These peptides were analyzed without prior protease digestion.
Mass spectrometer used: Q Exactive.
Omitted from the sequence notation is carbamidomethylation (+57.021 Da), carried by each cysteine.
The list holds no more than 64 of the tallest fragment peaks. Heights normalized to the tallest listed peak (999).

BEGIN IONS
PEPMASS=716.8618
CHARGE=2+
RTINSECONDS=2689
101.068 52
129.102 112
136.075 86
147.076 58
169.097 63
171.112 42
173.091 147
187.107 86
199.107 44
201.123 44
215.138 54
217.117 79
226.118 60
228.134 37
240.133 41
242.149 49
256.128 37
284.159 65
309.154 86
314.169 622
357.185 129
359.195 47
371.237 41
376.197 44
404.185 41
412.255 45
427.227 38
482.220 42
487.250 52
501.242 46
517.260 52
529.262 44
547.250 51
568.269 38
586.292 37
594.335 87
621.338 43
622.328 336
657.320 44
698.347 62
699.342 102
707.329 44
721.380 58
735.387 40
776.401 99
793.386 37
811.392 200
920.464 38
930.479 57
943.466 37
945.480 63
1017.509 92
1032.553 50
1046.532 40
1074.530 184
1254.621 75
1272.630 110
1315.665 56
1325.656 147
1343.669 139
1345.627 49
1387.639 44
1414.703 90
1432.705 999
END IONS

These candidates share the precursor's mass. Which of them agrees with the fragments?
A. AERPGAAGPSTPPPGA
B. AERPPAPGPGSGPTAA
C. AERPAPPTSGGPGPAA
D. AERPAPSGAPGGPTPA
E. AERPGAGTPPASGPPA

B, sequence AERPPAPGPGSGPTAA.

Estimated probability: 0.99
Assigned peaks: 359.195 = y4, 657.320 = y8, 811.392 = y10, 357.185 = b3, 622.328 = b6, 776.401 = b8, 930.479 = b10, 1017.509 = b11, 1074.530 = b12, 586.292 = b13^2, 1272.630 = b14, 1343.669 = b15, 793.386 = y10-H2O, 1254.621 = b14-H2O, 1325.656 = b15-H2O, 173.091 = a2, 594.335 = a6, 1046.532 = a12, 1315.665 = a15, 1432.705 = parent, 226.118 = int. APG, 256.128 = int. GPT, 309.154 = int. PGPG